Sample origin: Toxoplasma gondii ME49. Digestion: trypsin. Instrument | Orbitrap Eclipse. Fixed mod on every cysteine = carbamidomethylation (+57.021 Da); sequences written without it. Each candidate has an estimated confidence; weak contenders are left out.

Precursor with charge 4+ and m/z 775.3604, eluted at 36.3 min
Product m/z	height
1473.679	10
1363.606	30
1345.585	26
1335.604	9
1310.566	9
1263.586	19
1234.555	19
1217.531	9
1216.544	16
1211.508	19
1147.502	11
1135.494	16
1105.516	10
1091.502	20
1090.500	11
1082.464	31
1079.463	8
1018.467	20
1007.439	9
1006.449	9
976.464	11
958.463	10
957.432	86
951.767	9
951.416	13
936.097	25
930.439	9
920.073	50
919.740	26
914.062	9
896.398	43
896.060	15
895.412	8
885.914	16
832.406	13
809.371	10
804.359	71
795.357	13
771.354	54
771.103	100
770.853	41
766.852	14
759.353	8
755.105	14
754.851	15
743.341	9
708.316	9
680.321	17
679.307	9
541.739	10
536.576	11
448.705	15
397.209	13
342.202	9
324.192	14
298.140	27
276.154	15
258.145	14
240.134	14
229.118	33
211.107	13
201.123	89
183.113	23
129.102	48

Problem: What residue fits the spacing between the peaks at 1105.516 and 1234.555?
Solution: Spacing 129.039 -> glutamate (E), residue mass 129.043.

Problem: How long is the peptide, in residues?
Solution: Length: 26 residues.

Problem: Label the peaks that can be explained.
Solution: 276.154 is y2, 680.321 is y5, 809.371 is y6, 896.398 is y7, 448.705 is y7 2+, 1082.464 is y9, 541.739 is y9 2+, 1211.508 is y10, 1310.566 is y11, 804.359 is y14 2+, 536.576 is y14 3+, 708.316 is y18 3+, 896.060 is y22 3+, 919.740 is y23 3+, 957.432 is y24 3+, 229.118 is b2, 342.202 is b3, 976.464 is b8, 1105.516 is b9, 1234.555 is b10, 1363.606 is b11, 129.102 is y1-H2O, 258.145 is y2-H2O, 832.406 is y7-CH4SO, 1007.439 is y8-H2O, 1018.467 is y9-CH4SO, 795.357 is y14-H2O 2+, 211.107 is b2-H2O, 324.192 is b3-H2O, 958.463 is b8-H2O, 1216.544 is b10-H2O, 1217.531 is b10-NH3, 1345.585 is b11-H2O, 1473.679 is b12-H2O, 885.914 is b15-H2O 2+, 201.123 is a2, 1335.604 is a11, 759.353 is p-CH4SO 4+, 770.853 is p-H2O 4+, 771.103 is p-NH3 4+, 298.140 is int. PAE, 397.209 is int. PAEV, 771.354 is p-NH3 4+ iso1, 920.073 is y23 3+ iso1

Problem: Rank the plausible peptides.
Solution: EVLAYREDEEEKPAEVEGESEM[Oxidation]KEEK
Chance of being right: 90%
Not ruled out: n/a

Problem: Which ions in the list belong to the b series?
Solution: b2, b3, b8, b9, b10 and b11.

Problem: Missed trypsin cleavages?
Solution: missed=2; after R6 and K23.

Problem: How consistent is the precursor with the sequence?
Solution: Error in ppm: +6.6 (calculated m/z 775.3553).